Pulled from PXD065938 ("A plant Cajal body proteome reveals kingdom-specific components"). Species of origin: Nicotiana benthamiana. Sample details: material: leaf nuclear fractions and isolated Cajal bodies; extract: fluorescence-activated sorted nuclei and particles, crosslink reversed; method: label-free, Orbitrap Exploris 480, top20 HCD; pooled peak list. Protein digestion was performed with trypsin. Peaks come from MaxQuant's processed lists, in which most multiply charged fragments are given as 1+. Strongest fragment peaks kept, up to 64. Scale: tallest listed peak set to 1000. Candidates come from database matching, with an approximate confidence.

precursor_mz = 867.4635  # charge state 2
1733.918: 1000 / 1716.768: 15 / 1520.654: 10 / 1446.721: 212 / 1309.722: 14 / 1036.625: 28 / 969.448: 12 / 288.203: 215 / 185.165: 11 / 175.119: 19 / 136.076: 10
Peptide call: [-17.0265]-QAIEASDAVRPIPDIR (prob. 90%)
PTMs: cyclisation to pyroglutamate on the N-terminus
Calculated monoisotopic mass: 1732.9108 Da
Error: +1.0 ppm
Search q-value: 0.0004
Residues the ladder does not order: Q1-E4, A5-D7, A8-D14
Annotated peaks: 1733.918 precursor; 288.203 y2; 1446.721 b14; 1036.625 y9; 175.119 y1; 1309.722 y12